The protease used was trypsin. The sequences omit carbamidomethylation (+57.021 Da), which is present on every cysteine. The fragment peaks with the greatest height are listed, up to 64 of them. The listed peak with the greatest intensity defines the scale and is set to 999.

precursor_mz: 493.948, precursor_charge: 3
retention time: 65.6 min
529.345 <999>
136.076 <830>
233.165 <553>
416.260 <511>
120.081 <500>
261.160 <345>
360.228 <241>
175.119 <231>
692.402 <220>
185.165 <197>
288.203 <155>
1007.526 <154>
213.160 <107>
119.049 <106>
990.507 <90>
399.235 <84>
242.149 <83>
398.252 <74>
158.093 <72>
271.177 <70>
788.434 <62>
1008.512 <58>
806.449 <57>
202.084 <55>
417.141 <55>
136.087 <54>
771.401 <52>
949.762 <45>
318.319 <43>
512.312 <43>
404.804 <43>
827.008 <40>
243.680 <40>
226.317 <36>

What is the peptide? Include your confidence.
FIVLSNNYLQIR 0.99

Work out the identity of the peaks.
imm F (120.081); imm Y (136.076); y1-NH3 (158.093); y1 (175.119); int. IV-CO (185.165); int. SN (202.084); int. IV (213.160); a2 (233.165); int. LQ (242.149); b2 (261.160); y2-NH3 (271.177); y2 (288.203); b3 (360.228); y3-H2O (398.252); y3-NH3 (399.235); y3 (416.260); y4 (529.345); y5 (692.402); b7-NH3 (771.401); b7 (788.434); y6 (806.449); y8-NH3 (990.507); y8 (1007.526)

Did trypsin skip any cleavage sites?
Zero missed sites.

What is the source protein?
Neural cell adhesion molecule 1 (Ncam1, P13595, Mus musculus), residues 166 to 177; the same sequence is also encoded elsewhere (other genes: 1).